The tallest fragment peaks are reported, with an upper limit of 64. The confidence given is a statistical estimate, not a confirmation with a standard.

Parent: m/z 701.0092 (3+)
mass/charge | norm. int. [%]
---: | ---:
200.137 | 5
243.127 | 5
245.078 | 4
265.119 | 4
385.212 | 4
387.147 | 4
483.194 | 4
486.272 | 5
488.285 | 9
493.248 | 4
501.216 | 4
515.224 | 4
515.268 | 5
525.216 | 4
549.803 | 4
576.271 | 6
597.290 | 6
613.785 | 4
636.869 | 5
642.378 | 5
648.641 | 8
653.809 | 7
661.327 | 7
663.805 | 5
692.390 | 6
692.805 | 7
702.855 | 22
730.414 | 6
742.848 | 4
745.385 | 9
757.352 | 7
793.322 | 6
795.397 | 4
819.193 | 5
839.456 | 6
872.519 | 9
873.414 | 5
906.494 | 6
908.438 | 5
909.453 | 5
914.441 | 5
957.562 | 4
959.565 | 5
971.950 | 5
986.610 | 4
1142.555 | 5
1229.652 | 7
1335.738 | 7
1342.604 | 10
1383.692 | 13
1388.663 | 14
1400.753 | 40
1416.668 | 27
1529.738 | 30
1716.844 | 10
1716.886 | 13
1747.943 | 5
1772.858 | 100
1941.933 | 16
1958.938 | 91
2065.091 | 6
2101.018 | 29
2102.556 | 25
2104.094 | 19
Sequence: AAWGK(cm)IGGHGAEYGAEALER
P(correct): 35%
Observed mass: 2100.006 Da
Peak identities:
1772.858	y(17)
1958.938	y(18)
1529.738	y(15)
2101.018	p
1342.604	y(13)-NH3
745.385	y(7)
488.285	y(4)
597.290	b(12) 2+
742.848	b(15) 2+

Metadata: The sample derives from Mus musculus. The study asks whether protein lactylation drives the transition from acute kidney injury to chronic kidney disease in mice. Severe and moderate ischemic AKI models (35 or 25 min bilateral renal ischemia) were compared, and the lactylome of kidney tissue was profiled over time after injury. Sample details: material: kidney. Enzymatic digestion was performed using trypsin. Data were collected on timsTOF Pro. Fragments with a clear isotope pattern were recalculated as singly charged ions.